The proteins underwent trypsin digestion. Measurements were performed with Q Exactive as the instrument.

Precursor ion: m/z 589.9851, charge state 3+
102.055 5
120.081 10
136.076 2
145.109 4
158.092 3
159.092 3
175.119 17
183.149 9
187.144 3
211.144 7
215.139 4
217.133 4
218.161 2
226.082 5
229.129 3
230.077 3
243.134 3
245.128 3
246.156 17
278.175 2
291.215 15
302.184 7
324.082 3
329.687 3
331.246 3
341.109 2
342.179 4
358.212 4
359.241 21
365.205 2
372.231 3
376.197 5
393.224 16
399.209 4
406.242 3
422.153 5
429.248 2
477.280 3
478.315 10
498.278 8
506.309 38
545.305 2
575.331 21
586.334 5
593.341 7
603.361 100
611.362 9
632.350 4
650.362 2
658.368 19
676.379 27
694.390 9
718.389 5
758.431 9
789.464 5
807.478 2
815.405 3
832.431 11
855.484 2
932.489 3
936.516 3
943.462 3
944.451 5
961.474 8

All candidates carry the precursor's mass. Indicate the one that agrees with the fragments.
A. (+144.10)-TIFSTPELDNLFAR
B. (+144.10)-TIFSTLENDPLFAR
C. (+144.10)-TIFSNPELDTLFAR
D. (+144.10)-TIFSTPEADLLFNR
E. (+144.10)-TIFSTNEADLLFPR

Answer: B, (+144.10)-TIFSTLENDPLFAR. Matched b and y ions per candidate: 7 for A, 14 for B, 6 for C, 6 for D and 6 for E.

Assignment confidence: 99%
Peaks accounted for: imm. E at 102.06; imm. F at 120.08; intact tag at 145.11; y1-NH3 at 158.09; y1 at 175.12; PL-CO internal at 183.15; TL-CO internal at 187.14; PL internal at 211.14; TL internal at 215.14; a1 at 218.16; y2-NH3 at 229.13; ND internal at 230.08; LE internal at 243.13; b1 at 246.16; y5++ at 302.18; a2 at 331.25; PLF internal at 358.21; b2 at 359.24; y3-NH3 at 376.20; y3 at 393.22; PLFA internal at 429.25; a3 at 478.32; b3 at 506.31; b4-H2O at 575.33; y5-NH3 at 586.33; b4 at 593.34; y5 at 603.36; b5-H2O at 676.38; b5 at 694.39; y6 at 718.39; b6-H2O at 789.46; b6 at 807.48; y7-NH3 at 815.41; y7 at 832.43; b7 at 936.52; y8-H2O at 943.46; y8-NH3 at 944.45; y8 at 961.47